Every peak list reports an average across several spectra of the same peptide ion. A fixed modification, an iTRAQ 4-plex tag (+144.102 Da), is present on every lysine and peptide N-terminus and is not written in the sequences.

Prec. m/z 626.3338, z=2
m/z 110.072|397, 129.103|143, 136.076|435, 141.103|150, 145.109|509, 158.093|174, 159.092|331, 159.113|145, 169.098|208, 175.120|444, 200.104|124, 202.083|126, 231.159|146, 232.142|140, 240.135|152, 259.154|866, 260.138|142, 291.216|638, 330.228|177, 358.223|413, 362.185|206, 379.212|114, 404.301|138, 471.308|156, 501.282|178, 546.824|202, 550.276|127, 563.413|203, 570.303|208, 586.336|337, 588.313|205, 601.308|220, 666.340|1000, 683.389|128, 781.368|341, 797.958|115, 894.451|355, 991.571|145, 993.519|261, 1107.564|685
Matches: {"NVLDTWFGR": "99%"}
Formula: C55[13C]3H86N15[15N]O15
Intensity explained: 53%
Cleavages seen: 7 of 8
Identified fragments:
145.109: whole tag
158.093: y1-NH3+
159.092: W immonium
175.120: y1+
231.159: a1+
232.142: y2+
259.154: b1+
330.228: a2+
358.223: b2+
362.185: y3-NH3+
379.212: y3+
471.308: b3+
586.336: b4+
666.340: y5+
781.368: y6+
894.451: y7+
993.519: y8+

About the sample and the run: Sampled organism(s): Plasmodium falciparum. Fragmentation | HCD.